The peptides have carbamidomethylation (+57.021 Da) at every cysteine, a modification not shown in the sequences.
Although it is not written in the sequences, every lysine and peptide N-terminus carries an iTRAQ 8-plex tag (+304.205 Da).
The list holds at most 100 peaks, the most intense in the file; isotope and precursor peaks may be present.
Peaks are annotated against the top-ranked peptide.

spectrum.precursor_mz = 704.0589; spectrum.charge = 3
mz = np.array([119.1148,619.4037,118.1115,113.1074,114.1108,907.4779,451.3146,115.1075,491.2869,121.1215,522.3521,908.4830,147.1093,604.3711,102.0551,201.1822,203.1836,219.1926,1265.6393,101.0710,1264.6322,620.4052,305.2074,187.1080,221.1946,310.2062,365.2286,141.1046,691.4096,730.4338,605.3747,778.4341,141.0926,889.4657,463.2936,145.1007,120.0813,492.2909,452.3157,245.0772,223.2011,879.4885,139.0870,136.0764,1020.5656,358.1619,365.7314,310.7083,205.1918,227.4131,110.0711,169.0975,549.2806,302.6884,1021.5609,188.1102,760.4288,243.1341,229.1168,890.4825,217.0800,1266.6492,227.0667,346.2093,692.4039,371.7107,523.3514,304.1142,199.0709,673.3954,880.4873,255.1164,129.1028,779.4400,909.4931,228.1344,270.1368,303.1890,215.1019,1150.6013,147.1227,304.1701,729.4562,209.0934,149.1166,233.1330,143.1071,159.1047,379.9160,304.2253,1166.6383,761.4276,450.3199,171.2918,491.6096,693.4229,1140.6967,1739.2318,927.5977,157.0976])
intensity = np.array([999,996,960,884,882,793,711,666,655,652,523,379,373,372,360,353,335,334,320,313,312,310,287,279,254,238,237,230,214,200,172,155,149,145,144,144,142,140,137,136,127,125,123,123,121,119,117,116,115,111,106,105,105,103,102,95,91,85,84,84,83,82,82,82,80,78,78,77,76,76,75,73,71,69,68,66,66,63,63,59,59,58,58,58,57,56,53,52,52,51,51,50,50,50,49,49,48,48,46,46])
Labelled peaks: reporter at 119.1148, y_3 at 619.4037, reporter at 118.1115, reporter at 113.1074, reporter at 114.1108, b_5 at 907.4779, y_1 at 451.3146, reporter at 115.1075, b_1 at 491.2869, reporter at 121.1215, y_2 at 522.3521, b_5 13C at 908.4830, b_2 at 604.3711, imm E at 102.0551, b_8 13C at 1265.6393, imm Q at 101.0710, b_8 at 1264.6322, y_3 13C at 620.4052, DV-CO internal at 187.1080, y_3++ at 310.2062, b_3 at 691.4096, y_4-NH3 at 730.4338, b_2 13C at 605.3747, b_4 at 778.4341, b_5-H2O at 889.4657, a_1 at 463.2936, b_1 13C at 492.2909, y_1 13C at 452.3157, ED internal at 245.0772, a_5 at 879.4885, b_6 at 1020.5656, y_3++ 13C at 310.7083, PA internal at 169.0975, b_6 13C at 1021.5609, DV-CO internal 13C at 188.1102, b_4-H2O at 760.4288, EI internal at 243.1341, SE internal at 217.0800, b_8 13C2 at 1266.6492, ED-H2O internal at 227.0667, y_2 13C at 523.3514, SSE internal at 304.1142, SE-H2O internal at 199.0709, b_3-H2O at 673.3954, a_5 13C at 880.4873, b_4 13C at 779.4400, b_5 13C2 at 909.4931, VQ internal at 228.1344, DV internal at 215.1019, y_4-H2O at 729.4562, b_4-H2O 13C at 761.4276
Matches:
1. WLSSEIEDVQPAK: 0.99
Modifications: only the fixed ones | Molecular formula: C81[13C]14H152N22[15N]2O29 | Calculated mass: 2109.1567 Da | Mass error: -0.9 ppm | Matched intensity: 72% | Bonds covered: 10 of 12 | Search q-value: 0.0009 | From protein: NADH dehydrogenase [ubiquinone] 1 alpha subcomplex subunit 9, mitochondrial (NDUFA9, A0A8C2QSR2) | Organism: Capra hircus

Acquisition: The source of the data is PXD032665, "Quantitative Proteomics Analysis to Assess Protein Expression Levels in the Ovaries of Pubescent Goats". The analysed material came from Capra hircus. Recorded for this sample: strain: Anhui white goat; material: ovary; itraq mix: prepubertal and pubertal ovaries. Peptides were produced with trypsin as the protease. Spectra were acquired on Q Exactive HF.